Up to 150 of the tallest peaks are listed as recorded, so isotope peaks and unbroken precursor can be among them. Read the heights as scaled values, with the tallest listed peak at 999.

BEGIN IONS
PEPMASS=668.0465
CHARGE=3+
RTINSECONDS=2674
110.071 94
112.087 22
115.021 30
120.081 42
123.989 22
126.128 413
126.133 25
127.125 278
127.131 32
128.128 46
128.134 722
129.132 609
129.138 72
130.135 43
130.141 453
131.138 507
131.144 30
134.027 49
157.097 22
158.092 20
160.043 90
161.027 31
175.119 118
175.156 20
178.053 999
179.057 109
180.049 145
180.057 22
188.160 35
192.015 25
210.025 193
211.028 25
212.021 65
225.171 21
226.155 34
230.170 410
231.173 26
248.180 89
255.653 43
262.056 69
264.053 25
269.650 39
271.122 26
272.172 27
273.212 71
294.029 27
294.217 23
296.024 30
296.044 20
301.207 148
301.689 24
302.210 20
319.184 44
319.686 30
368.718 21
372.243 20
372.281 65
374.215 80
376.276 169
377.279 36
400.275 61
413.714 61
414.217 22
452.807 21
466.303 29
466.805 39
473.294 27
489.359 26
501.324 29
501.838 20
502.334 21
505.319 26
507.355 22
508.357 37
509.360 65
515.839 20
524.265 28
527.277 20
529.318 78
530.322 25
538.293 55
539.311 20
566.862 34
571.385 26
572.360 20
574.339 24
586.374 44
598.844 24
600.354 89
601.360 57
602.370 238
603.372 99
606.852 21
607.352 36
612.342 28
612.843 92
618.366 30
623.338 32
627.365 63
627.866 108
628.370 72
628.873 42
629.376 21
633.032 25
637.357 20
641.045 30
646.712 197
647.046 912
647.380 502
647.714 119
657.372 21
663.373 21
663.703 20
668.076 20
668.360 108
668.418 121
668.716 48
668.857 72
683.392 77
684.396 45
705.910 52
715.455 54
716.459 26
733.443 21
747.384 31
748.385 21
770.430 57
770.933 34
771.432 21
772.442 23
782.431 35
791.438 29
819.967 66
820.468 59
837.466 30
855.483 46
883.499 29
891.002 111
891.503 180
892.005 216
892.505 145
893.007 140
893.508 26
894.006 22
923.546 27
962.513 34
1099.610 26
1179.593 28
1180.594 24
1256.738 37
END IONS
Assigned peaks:
376.28: y(1) +K[TMT6plex]
505.32: y(2) +E
602.37: y(3) +P
301.69: y(3)^2+
715.46: y(4) +I
301.21: b(1) +[TMT6plex]-A
400.28: b(2) +V
529.32: b(3) +E
600.35: b(4) +A
747.38: b(5) +M[Oxidation]
683.39: b(5)-CH4SO
837.47: b(7)-CH4SO
273.21: a(1)
372.28: a(2)
501.32: a(3)
572.36: a(4)
646.71: precursor-CH4SO^3+
112.09: Imm-R-NH3
230.17: whole tag
126.13: reporter
126.13: reporter
127.13: reporter
127.13: reporter
128.13: reporter
128.13: reporter
129.13: reporter
129.14: reporter
130.14: reporter
130.14: reporter
131.14: reporter
131.14: reporter
231.17: whole tag isotope
302.21: b(1) isotope
377.28: y(1) isotope
530.32: b(3) isotope
601.36: b(4) isotope
603.37: y(3) isotope
684.40: b(5)-CH4SO isotope
716.46: y(4) isotope
748.39: b(5) isotope
Hits:
1) [TMT6plex]-AVEAM[Oxidation]PGVMRIPEK[TMT6plex] 0.80
2) [TMT6plex]-AVEAMPGVM[Oxidation]RIPEK[TMT6plex] 0.10
The doubt is over which residue is modified.

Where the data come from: The protease used was trypsin.